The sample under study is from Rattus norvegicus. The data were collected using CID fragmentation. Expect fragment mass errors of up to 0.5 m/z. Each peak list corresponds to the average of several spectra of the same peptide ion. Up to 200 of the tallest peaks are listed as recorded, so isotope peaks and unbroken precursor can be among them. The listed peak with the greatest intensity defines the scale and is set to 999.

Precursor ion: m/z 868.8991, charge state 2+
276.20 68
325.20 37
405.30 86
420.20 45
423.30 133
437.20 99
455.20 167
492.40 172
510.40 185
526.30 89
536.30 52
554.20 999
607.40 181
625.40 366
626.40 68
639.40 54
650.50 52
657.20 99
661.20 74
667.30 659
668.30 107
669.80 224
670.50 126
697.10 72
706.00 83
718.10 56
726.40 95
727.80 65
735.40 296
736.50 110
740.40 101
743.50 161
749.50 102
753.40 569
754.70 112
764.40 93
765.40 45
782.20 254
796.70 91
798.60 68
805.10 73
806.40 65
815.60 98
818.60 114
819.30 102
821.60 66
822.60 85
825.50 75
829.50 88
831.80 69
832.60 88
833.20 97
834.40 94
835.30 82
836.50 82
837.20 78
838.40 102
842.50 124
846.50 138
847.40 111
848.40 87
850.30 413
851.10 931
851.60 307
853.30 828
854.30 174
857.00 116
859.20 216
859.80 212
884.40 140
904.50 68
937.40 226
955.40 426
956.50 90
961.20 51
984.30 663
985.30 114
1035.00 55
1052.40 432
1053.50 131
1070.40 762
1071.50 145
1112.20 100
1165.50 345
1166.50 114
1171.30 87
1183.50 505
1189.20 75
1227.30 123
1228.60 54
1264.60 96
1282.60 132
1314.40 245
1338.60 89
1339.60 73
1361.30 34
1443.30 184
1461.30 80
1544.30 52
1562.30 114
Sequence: Q[Gln->pyro-Glu]QSQVLDAMQDSFTR
Assignment confidence: very strong
Also possible: none close
Modified residues: cyclisation to pyroglutamate on Q1; Intensity explained: 53%; Backbone bonds with an ion: 12 of 14; Protein's organism: Rattus norvegicus
Marked peaks: 276.20 -> y2, 423.30 -> y3, 510.40 -> y4, 625.40 -> y5, 753.40 -> y6, 884.40 -> y7, 955.40 -> y8, 1070.40 -> y9, 1183.50 -> y10, 1282.60 -> y11, 706.00 -> y12^2+, 749.50 -> y13^2+, 455.20 -> b4, 554.20 -> b5, 667.30 -> b6, 782.20 -> b7, 853.30 -> b8, 984.30 -> b9, 1227.30 -> b11, 1314.40 -> b12, 937.40 -> y8-18, 1264.60 -> y11-18, 437.20 -> b4-18, 536.30 -> b5-18, 650.50 -> b6-17, 764.40 -> b7-18, 526.30 -> a5, 639.40 -> a6, 825.50 -> a8, 859.80 -> precursor-18^2+, 626.40 -> y5 iso1, 668.30 -> b6 iso1, 854.30 -> b8 iso1, 956.50 -> y8 iso1, 985.30 -> b9 iso1, 1071.50 -> y9 iso1